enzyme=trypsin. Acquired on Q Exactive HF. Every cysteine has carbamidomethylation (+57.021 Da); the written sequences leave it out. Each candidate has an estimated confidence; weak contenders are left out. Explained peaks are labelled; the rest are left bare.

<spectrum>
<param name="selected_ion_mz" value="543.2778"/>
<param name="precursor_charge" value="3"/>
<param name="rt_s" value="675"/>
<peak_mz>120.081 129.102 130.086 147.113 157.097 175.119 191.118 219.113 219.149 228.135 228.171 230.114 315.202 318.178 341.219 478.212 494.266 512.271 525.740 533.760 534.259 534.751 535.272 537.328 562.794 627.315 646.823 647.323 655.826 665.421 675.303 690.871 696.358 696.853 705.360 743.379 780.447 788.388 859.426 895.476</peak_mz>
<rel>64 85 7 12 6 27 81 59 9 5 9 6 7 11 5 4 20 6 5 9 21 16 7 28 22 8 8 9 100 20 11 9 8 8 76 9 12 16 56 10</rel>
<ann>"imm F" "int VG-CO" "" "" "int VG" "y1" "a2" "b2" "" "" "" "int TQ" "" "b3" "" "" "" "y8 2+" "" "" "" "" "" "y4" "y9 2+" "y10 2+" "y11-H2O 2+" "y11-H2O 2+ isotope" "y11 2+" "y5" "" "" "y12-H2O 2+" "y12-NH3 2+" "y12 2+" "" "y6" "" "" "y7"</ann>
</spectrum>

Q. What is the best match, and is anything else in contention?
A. AFVGETQDDKPHKR - 99%